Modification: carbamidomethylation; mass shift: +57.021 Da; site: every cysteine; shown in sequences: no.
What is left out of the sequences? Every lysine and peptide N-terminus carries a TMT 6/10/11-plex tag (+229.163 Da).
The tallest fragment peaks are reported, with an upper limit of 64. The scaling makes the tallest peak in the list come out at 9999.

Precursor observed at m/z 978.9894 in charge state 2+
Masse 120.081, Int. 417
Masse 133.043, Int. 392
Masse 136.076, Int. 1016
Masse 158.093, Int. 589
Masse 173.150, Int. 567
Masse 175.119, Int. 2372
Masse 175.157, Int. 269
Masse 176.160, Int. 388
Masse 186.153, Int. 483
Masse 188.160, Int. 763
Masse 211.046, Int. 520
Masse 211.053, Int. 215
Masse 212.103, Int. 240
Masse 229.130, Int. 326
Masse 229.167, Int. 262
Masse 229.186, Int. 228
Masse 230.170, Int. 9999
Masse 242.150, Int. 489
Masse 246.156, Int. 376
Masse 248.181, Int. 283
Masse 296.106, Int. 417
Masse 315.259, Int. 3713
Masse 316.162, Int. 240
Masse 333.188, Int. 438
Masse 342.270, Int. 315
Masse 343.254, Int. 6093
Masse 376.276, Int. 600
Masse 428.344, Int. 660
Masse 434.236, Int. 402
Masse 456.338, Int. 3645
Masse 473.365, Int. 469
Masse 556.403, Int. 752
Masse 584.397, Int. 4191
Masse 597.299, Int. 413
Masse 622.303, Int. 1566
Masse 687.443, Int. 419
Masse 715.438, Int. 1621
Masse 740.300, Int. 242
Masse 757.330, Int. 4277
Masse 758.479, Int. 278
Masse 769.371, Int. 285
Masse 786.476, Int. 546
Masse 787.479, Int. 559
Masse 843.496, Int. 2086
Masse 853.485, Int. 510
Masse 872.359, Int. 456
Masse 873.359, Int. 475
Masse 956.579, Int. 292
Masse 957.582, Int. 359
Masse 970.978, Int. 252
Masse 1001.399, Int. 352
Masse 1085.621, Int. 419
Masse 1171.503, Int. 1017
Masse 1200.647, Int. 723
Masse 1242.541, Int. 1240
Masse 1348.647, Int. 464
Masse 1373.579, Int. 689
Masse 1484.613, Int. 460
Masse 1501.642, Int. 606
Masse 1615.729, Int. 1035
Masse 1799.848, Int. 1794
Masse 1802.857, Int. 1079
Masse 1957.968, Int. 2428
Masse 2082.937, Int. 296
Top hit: LLQMAGIEDCYTSAR, 99%
Mods: only the fixed ones; Chemical formula: C80[13C]4H138N21[15N]O27S2; Calculated monoisotopic mass: 1955.9648 Da; Precursor error: -0.3 ppm; Cleavages seen: 14 of 14; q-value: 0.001; Observed mass: 1955.964 Da; Order taken from the database: none
Peak assignments: 133.043 immonium C(cam) | 136.076 immonium Y | 158.093 y1-NH3+ | 175.119 y1+ | 229.130 y2-NH3+ | 230.170 cleaved tag | 242.150 internal LQ | 246.156 y2+ | 315.259 a1+ | 316.162 y3-NH3+ | 333.188 y3+ | 343.254 b1+ | 428.344 a2+ | 434.236 y4+ | 456.338 b2+ | 556.403 a3+ | 584.397 b3+ | 597.299 y5+ | 687.443 a4+ | 715.438 b4+ | 740.300 y6-NH3+ | 757.330 y6+ | 758.479 a5+ | 786.476 b5+ | 787.479 b5+ M+1 | 843.496 b6+ | 872.359 y7+ | 873.359 y7+ M+1 | 956.579 b7+ | 1001.399 y8+ | 1085.621 b8+ | 1171.503 y10+ | 1200.647 b9+ | 1242.541 y11+ | 1373.579 y12+ | 1484.613 y13-NH3+ | 1501.642 y13+

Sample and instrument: Conditions of this sample: organism: Eulimnogammarus cyaneus; material: whole body; mixed conditions: heat shock (24.6 °C, 24 h), control 6 °C before and after exposition, pooled reference. Protease used: trypsin. Instrument | Q Exactive. Fragment m/z values are singly charged equivalents where a charge could be assigned, and as recorded otherwise.